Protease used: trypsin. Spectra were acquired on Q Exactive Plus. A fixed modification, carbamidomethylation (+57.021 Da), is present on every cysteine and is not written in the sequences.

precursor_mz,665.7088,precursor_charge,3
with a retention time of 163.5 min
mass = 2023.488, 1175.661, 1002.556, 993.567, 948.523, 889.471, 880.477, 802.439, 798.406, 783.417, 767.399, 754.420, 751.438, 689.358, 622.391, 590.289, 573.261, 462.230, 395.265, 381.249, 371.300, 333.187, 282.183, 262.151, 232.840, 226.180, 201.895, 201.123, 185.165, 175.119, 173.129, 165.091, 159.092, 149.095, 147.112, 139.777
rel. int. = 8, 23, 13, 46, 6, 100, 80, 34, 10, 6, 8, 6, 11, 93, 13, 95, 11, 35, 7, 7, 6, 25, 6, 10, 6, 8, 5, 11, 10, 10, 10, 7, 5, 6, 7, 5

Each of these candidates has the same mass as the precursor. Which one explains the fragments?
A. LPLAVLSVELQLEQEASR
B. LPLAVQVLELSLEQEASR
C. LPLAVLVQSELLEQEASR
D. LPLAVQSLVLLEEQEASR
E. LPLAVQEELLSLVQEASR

The answer is E, LPLAVQEELLSLVQEASR.

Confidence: high
Fragment assignments: 175.119 y1, 262.151 y2, 333.187 y3, 462.230 y4, 590.289 y5, 689.358 y6, 802.439 y7, 889.471 y8, 1002.556 y9, 395.265 b4, 622.391 b6, 751.438 b7, 880.477 b8, 993.567 b9, 573.261 y5-NH3, 1175.661 b11-H2O, 173.129 internal-LS-CO, 201.123 internal-LS, 282.183 internal-PLA, 381.249 internal-PLAV